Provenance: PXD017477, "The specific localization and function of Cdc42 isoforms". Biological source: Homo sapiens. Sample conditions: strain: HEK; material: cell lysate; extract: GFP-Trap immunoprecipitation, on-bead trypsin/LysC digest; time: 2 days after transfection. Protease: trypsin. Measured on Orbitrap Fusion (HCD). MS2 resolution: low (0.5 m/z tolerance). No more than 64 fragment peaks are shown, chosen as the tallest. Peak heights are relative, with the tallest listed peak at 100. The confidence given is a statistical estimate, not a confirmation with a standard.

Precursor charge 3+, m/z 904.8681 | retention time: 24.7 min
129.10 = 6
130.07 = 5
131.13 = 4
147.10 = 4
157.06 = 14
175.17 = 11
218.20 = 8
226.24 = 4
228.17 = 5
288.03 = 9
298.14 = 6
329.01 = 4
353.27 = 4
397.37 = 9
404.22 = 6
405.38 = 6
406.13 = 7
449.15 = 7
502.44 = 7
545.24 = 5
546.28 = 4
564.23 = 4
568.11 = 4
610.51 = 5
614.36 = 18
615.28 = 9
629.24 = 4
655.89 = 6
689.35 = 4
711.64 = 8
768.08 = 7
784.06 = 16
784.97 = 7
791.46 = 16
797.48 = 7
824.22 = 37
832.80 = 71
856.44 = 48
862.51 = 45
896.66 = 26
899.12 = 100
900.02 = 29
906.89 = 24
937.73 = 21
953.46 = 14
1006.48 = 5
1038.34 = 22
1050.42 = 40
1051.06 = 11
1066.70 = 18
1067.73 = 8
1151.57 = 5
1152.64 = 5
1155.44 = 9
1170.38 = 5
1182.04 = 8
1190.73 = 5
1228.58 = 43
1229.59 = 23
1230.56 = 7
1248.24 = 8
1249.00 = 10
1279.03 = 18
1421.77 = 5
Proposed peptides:
- RPAVASARPSILPSKDVKPKPIADAK (0.98)
Mods: none
Monoisotopic mass: 2711.5810 Da
Precursor error: +0.5 ppm
Explained intensity: 49%
From protein: Microtubule-associated protein 4 (MAP4, P27816)
Protein positions: 755-780
Protein's organism: Homo sapiens
Order not shown by the fragments: P2-L12, P13-D16, V17-K18, P19-K20, P21-I22
Fragment assignments:
m/z 147.10: y1
m/z 218.20: y2
m/z 226.24: a2
m/z 404.22: y4
m/z 610.51: b12 2+
m/z 614.36: y6
m/z 615.28: y6 isotope
m/z 791.46: b8-H2O
m/z 824.22: b16 2+
m/z 832.80: b24 3+
m/z 856.44: b25 3+
m/z 899.12: parent-H2O 3+
m/z 937.73: b18 2+
m/z 1050.42: b20 2+
m/z 1066.70: y10
m/z 1067.73: y10 isotope
m/z 1155.44: b22 2+
m/z 1190.73: b23 2+
m/z 1248.24: b24 2+
m/z 1279.03: y25 2+